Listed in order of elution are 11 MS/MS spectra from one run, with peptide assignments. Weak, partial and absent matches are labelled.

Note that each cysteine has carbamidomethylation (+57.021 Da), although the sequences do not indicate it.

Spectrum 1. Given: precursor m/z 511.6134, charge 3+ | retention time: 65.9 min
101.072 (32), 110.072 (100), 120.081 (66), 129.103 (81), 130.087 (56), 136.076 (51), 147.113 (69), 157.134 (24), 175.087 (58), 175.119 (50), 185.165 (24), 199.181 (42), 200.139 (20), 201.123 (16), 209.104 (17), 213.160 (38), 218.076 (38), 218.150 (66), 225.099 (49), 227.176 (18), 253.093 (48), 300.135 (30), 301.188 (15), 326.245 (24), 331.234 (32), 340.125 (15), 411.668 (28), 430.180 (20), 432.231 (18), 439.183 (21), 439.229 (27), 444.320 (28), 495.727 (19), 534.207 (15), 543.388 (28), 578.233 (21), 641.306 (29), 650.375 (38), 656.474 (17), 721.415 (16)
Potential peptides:
1. DHSHTPW(ox)IVIIAK | 0.70
Measured neutral mass: 1531.818 Da
Annotated peaks: 147.11 = y1, 218.15 = y2, 331.23 = y3, 444.32 = y4, 543.39 = y5, 656.47 = y6, 253.09 = b2, 340.13 = b3, 578.23 = b5, 439.18 = b7²⁺, 495.73 = b8²⁺, 129.10 = y1-H2O, 130.09 = y1-NH3, 200.14 = y2-H2O, 201.12 = y2-NH3, 430.18 = b7-H2O²⁺, 225.10 = a2, 185.17 = int IV-CO, 199.18 = int II-CO, 213.16 = int IV, 227.18 = int II, 300.14 = int PW(ox), 326.25 = int IVI, 110.07 = immonium H

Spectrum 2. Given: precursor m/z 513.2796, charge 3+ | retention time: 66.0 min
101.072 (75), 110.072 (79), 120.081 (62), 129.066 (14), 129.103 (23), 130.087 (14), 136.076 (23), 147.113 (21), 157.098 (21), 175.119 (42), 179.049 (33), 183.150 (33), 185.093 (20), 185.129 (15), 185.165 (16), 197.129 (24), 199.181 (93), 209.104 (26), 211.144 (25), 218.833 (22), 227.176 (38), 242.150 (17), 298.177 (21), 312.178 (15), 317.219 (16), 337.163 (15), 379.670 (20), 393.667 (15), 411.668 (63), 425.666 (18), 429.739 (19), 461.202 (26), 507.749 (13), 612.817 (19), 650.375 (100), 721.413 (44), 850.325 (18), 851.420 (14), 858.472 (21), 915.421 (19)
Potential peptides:
1. LLSPLVM(ox)CGPHGLK | 0.90
Calculated monoisotopic mass: 1536.8156 Da | Measured neutral mass: 1536.817 Da
Annotated peaks: 147.11 = y1, 317.22 = y3, 915.42 = y8, 507.75 = y9²⁺, 612.82 = y11²⁺, 227.18 = b2, 129.10 = y1-H2O, 130.09 = y1-NH3, 851.42 = y8-CH4SO, 199.18 = a2, 298.18 = int LSP, 110.07 = immonium H

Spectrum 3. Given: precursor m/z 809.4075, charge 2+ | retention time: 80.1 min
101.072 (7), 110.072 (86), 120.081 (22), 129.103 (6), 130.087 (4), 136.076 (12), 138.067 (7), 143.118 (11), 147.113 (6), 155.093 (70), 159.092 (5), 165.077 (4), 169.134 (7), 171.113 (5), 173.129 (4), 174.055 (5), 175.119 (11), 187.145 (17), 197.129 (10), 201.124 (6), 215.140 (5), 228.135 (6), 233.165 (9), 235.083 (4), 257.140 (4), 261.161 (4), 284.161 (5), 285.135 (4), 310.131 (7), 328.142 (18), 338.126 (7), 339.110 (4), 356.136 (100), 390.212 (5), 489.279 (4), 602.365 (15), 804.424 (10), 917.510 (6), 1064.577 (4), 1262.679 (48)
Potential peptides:
1. HW(diox)PTFISDIVGASR | 0.90
Calculated monoisotopic mass: 1616.7947 Da | Measured neutral mass: 1616.800 Da
Annotated peaks: 175.12 = y1, 390.21 = y4, 489.28 = y5, 602.37 = y6, 804.42 = y8, 917.51 = y9, 1064.58 = y10, 1262.68 = y12, 356.14 = b2, 338.13 = b2-H2O, 328.14 = a2, 173.13 = int IS-CO, 201.12 = int IS, 228.14 = int VGA, 233.17 = int FI-CO, 261.16 = int FI, 110.07 = immonium H, 120.08 = immonium F, 159.09 = immonium W

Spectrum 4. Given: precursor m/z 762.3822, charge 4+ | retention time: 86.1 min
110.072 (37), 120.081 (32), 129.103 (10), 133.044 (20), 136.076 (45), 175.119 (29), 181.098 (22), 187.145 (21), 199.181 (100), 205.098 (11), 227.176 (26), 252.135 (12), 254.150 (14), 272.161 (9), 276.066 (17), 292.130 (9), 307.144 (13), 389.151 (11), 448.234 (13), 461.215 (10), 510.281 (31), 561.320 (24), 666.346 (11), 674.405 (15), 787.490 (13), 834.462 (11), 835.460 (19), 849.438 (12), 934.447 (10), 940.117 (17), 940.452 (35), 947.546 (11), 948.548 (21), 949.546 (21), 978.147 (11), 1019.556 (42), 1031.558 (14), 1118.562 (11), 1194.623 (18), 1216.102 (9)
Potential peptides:
1. LLCDIGHSEEK(gg)LGFHYEDIIICLR at M+2 | 0.90
Calculated monoisotopic mass: 3043.4896 Da | Measured neutral mass: 3045.500 Da (M+2 peak)
Annotated peaks: 175.12 = y1, 448.23 = y3, 561.32 = y4, 674.41 = y5, 787.49 = y6, 1031.56 = y8, 1194.62 = y9, 666.35 = y10²⁺, 1118.56 = y17²⁺, 940.12 = y22³⁺, 227.18 = b2, 199.18 = a2, 205.10 = int GF, 276.07 = int CD, 389.15 = int LCD, 110.07 = immonium H, 120.08 = immonium F, 133.04 = immonium C(cam), 136.08 = immonium Y, 940.45 = y22³⁺ isotope

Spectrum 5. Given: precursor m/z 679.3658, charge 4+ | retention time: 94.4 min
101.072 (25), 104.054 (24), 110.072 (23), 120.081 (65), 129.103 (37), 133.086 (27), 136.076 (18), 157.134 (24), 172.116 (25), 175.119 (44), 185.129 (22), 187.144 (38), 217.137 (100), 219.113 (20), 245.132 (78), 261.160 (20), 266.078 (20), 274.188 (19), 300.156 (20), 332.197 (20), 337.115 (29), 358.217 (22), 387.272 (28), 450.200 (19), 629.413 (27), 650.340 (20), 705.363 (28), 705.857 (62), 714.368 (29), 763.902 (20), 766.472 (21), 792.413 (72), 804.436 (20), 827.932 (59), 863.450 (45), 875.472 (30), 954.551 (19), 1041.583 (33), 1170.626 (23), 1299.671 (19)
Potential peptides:
1. MLIFALDALAAGVQEESSTHK(gg)IVR at M+1 | 0.99
Calculated monoisotopic mass: 2712.4269 Da | Measured neutral mass: 2713.434 Da (M+1 peak)
Annotated peaks: 175.12 = y1, 274.19 = y2, 387.27 = y3, 629.41 = y4, 766.47 = y5, 954.55 = y7, 1041.58 = y8, 1170.63 = y9, 1299.67 = y10, 650.34 = y10²⁺, 714.37 = y11²⁺, 763.90 = y12²⁺, 792.41 = y13²⁺, 827.93 = y14²⁺, 863.45 = y15²⁺, 245.13 = b2, 358.22 = b3, 804.44 = b7, 875.47 = b8, 705.36 = y11-H2O²⁺, 705.86 = y11-NH3²⁺, 217.14 = a2, 157.13 = int AL-CO, 185.13 = int AL, 219.11 = int FA, 261.16 = int IF, 300.16 = int ALD, 332.20 = int IFA, 101.07 = immonium Q, 104.05 = immonium M, 110.07 = immonium H, 120.08 = immonium F

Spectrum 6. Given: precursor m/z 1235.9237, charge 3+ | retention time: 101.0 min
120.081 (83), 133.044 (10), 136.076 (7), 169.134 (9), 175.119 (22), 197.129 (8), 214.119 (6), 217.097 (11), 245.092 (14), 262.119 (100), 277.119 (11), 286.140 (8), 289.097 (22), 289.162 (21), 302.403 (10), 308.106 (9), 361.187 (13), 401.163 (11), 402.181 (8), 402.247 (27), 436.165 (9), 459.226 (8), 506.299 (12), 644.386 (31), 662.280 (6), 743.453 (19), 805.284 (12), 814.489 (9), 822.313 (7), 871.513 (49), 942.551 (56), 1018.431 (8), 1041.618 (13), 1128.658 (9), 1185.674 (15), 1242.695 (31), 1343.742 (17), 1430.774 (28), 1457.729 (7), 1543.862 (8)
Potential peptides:
1. FNVGEDCPVFDGLFEFCQLSTGGSVAGAVK(gg)LNR at M+1 | 0.98
Calculated monoisotopic mass: 3703.7399 Da | Measured neutral mass: 3704.749 Da (M+1 peak)
Annotated peaks: 175.12 = y1, 289.16 = y2, 402.25 = y3, 644.39 = y4, 743.45 = y5, 814.49 = y6, 871.51 = y7, 942.55 = y8, 1041.62 = y9, 1128.66 = y10, 1185.67 = y11, 1242.70 = y12, 1343.74 = y13, 1430.77 = y14, 1543.86 = y15, 262.12 = b2, 361.19 = b3, 662.28 = b6, 822.31 = b7, 1018.43 = b9, 245.09 = b2-NH3, 805.28 = b7-NH3, 169.13 = int PV-CO, 197.13 = int PV, 214.12 = int NV, 277.12 = int FE, 286.14 = int VGE, 289.10 = int CQ, 308.11 = int FC, 402.18 = int CQL, 436.17 = int FCQ, 459.23 = int PVFD, 120.08 = immonium F, 133.04 = immonium C(cam)

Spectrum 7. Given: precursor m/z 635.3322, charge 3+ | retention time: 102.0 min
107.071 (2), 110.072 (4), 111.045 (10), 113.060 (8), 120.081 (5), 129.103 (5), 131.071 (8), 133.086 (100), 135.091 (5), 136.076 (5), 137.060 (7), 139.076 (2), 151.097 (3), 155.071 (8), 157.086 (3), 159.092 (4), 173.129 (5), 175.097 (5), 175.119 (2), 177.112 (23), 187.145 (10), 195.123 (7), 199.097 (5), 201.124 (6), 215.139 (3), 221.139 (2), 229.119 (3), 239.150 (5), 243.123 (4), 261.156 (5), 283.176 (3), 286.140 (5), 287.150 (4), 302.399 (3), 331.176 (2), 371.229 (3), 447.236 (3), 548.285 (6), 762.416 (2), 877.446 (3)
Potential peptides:
1. LGDLWTLDIDTLTWNK | 0.90
Calculated monoisotopic mass: 1902.9727 Da | Measured neutral mass: 1902.975 Da
Annotated peaks: 261.16 = y2, 447.24 = y3, 548.29 = y4, 762.42 = y6, 877.45 = y7, 286.14 = b3, 129.10 = y1-H2O, 159.09 = immonium W

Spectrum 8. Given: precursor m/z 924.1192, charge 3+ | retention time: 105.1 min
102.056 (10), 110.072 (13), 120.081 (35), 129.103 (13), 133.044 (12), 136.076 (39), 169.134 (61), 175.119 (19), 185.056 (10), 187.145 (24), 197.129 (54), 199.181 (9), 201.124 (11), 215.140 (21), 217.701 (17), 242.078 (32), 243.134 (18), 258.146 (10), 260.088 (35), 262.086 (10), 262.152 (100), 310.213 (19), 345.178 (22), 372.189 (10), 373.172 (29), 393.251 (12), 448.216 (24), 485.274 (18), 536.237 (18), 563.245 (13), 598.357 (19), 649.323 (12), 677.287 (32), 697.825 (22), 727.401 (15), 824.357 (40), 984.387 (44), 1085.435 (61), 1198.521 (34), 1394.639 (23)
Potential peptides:
1. DSGLYLK(gg)ELIEPVLTCFNDADSR at M+1 | 0.99
Calculated monoisotopic mass: 2768.3327 Da | Measured neutral mass: 2769.336 Da (M+1 peak)
Annotated peaks: 175.12 = y1, 262.15 = y2, 448.22 = y4, 563.25 = y5, 677.29 = y6, 824.36 = y7, 984.39 = y8, 1085.44 = y9, 1198.52 = y10, 1394.64 = y12, 697.83 = y12²⁺, 260.09 = b3, 373.17 = b4, 536.24 = b5, 649.32 = b6, 185.06 = b2-H2O, 242.08 = b3-H2O, 345.18 = a4, 169.13 = int PV-CO, 187.15 = int LT-CO, 197.13 = int PV, 215.14 = int LT, 243.13 = int EL, 258.15 = int SGL, 262.09 = int TC, 310.21 = int PVL, 372.19 = int K(gg)E, 485.27 = int LK(gg)E, 598.36 = int LK(gg)EL, 102.06 = immonium E, 120.08 = immonium F, 133.04 = immonium C(cam), 136.08 = immonium Y

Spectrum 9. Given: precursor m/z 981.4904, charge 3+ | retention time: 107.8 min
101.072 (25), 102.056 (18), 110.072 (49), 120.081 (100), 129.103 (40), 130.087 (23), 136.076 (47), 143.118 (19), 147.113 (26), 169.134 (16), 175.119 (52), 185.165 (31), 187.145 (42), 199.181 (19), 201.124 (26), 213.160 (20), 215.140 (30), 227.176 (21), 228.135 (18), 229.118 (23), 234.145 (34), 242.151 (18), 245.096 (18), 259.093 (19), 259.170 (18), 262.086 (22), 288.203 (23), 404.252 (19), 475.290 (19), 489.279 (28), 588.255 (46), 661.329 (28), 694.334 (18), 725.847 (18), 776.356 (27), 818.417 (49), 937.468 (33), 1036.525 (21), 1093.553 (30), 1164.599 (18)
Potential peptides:
1. LPMSIIIVGVGGADFSAM(ox)EFLDGDGGSLR at M+2 | 0.45
2. LPM(ox)SIIIVGVGGADFSAMEFLDGDGGSLR at M+2 | 0.15
These differ only in where the modification sits.
Measured neutral mass: 2941.449 Da (M+2 peak)
Annotated peaks (top candidate): 175.12 = y1, 288.20 = y2, 489.28 = y5, 661.33 = y7, 776.36 = y8, 102.06 = immonium E, 120.08 = immonium F

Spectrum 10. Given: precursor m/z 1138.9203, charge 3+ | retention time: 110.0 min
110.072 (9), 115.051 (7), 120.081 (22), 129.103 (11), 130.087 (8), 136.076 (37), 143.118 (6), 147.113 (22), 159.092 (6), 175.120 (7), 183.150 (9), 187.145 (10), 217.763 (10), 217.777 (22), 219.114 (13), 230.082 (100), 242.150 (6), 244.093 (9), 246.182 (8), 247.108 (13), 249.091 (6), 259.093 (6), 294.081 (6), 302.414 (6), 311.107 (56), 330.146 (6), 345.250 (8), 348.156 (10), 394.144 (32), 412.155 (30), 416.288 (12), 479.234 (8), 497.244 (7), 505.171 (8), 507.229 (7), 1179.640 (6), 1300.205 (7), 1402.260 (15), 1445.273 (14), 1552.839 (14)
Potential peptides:
1. YM(ox)TISGFQIEETIDRETSGN(deam)LEQLLLAVVK | 0.55
2. YM(ox)TISGFQIEETIDRETSGNLEQ(deam)LLLAVVK | 0.20
3. YM(ox)TISGFQ(deam)IEETIDRETSGNLEQLLLAVVK | 0.05
These differ only in where the modification sits.
Measured neutral mass: 3413.739 Da
Annotated peaks (top candidate): 147.11 = y1, 246.18 = y2, 345.25 = y3, 416.29 = y4, 1179.64 = y21²⁺, 1300.21 = y23²⁺, 1402.26 = y25²⁺, 1552.84 = y28²⁺, 311.11 = b2, 412.16 = b3, 129.10 = y1-H2O, 130.09 = y1-NH3, 247.11 = b2-CH4SO, 348.16 = b3-CH4SO, 394.14 = b3-H2O, 507.23 = b4-H2O, 242.15 = int QI, 249.09 = int M(ox)T, 259.09 = int EE, 120.08 = immonium F, 136.08 = immonium Y

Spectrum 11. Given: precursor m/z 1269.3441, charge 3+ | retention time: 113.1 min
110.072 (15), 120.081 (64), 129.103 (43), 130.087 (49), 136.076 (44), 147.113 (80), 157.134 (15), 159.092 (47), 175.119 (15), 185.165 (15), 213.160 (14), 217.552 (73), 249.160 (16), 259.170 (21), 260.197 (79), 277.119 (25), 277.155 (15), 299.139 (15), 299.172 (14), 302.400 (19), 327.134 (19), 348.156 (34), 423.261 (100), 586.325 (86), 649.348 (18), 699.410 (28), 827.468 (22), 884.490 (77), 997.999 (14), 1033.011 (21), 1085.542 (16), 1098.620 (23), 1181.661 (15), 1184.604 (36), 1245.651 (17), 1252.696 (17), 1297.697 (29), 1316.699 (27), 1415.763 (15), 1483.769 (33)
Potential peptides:
1. AINDNTNSRVVLWSFFEALVLVAM(ox)TLGQIYYLK at M+1 | 0.99
Calculated monoisotopic mass: 3803.9961 Da | Measured neutral mass: 3805.010 Da (M+1 peak)
Annotated peaks: 147.11 = y1, 260.20 = y2, 423.26 = y3, 586.33 = y4, 699.41 = y5, 827.47 = y6, 884.49 = y7, 1098.62 = y9, 1245.65 = y10, 1316.70 = y11, 1415.76 = y12, 299.17 = b3, 1085.54 = b10, 1184.60 = b11, 1297.70 = b12, 649.35 = b12²⁺, 1483.77 = b13, 1033.01 = b18²⁺, 129.10 = y1-H2O, 130.09 = y1-NH3, 1181.66 = y10-CH4SO, 1252.70 = y11-CH4SO, 157.13 = a2, 185.17 = int VL-CO, 213.16 = int VL, 249.16 = int IY-CO, 277.12 = int FE, 277.16 = int IY, 299.14 = int YY-CO, 327.13 = int YY, 348.16 = int FEA, 120.08 = immonium F, 136.08 = immonium Y, 159.09 = immonium W

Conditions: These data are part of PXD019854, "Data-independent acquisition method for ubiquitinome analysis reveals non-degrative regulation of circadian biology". The sample is from Homo sapiens. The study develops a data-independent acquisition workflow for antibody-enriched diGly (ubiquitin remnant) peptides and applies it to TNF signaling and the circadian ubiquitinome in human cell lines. The sample: strain: U2OS; material: cells; treatment: MG132 (proteasome inhibitor); dose: 10 µM; time: 4 h; medium: DMEM with 10% fetal bovine serum; extract: diGly (K-ε-GG) antibody enrichment; fraction: pool P2. Enzyme used for proteolysis: trypsin. MS/MS on Q Exactive, fragmentation by HCD.